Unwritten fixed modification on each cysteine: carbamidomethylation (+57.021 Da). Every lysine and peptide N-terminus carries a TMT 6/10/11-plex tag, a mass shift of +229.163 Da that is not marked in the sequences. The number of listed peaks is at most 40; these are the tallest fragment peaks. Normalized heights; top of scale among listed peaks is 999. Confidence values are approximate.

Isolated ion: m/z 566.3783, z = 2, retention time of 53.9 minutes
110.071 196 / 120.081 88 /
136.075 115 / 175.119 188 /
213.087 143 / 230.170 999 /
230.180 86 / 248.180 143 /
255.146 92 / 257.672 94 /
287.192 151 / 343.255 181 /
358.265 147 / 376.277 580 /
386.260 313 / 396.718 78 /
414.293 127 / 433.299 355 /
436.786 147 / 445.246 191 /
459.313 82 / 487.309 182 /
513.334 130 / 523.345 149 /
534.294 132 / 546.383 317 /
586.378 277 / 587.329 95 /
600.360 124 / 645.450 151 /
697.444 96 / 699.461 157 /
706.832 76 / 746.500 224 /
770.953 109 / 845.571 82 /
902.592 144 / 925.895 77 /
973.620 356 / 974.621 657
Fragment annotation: 230.170 is whole tag, 287.192 is b1, 358.265 is a2, 376.277 is y1, 386.260 is b2, 433.299 is y2, 459.313 is a3, 487.309 is b3, 546.383 is y3, 586.378 is b4, 645.450 is y4, 699.461 is b5, 746.500 is y5, 845.571 is y6
Peptide call: GVTVIGK (prob. 0.99)
Precursor error: -0.7 ppm | Intensity explained: 50% | Neutral mass: 1130.742 Da | Stretches of unproven order: none

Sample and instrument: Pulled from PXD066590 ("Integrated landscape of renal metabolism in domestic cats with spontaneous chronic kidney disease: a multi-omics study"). Origin (species): Felis catus. The sample: material: kidney cortex. The peptides come from proteins digested with trypsin. Tandem mass spectra were obtained on Orbitrap Fusion Lumos.